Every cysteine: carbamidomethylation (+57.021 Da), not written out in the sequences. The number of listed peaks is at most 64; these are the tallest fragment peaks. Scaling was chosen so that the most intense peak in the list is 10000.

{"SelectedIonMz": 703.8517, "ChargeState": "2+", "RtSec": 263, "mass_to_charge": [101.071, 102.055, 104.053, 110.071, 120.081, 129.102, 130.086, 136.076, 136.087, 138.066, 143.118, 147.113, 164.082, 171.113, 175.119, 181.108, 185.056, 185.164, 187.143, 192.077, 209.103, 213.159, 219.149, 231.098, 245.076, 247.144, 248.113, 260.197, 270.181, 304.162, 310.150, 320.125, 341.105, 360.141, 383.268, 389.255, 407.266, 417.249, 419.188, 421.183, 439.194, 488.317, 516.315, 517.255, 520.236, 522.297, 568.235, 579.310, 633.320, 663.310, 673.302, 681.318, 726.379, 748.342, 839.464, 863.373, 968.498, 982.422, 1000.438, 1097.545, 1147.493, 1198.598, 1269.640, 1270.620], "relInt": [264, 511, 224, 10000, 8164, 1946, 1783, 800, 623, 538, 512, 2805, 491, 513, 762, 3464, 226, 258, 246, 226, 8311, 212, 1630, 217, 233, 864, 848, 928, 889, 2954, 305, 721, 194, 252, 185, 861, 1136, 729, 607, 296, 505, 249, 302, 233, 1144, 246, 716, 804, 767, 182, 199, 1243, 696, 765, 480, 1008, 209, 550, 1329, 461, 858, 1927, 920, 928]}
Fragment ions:
y1 147.11
y2 260.20
y3 407.27
y4 522.30
y5 579.31
y6 726.38
y7 839.46
y8 968.50
y9 1097.55
y10 1198.60
y11 1269.64
b2 209.10
b3 310.15
b4 439.19
b5 568.24
b6 681.32
b9 1000.44
b10 1147.49
y1-18 129.10
y1-17 130.09
y3-18 389.26
b4-18 421.18
b6-18 663.31
b9-18 982.42
a2 181.11
internal TE 231.10
internal FGD 320.13
internal TEE 360.14
Imm-E 102.06
Imm-H 110.07
Imm-F 120.08
Sequences that fit:
1) HATEELFGDFLK, probability 99%
Modified residues: none
Chemical formula: C65H95N15O20
Calculated monoisotopic mass: 1405.6878 Da
Error: +0.8 ppm
Intensity explained: 72%
Bond coverage: 11 of 11
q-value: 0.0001
Measured neutral mass: 1405.689 Da
Residues the ladder does not order: none

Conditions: The sample: organism: Helicobacter pylori. The proteins underwent trypsin digestion.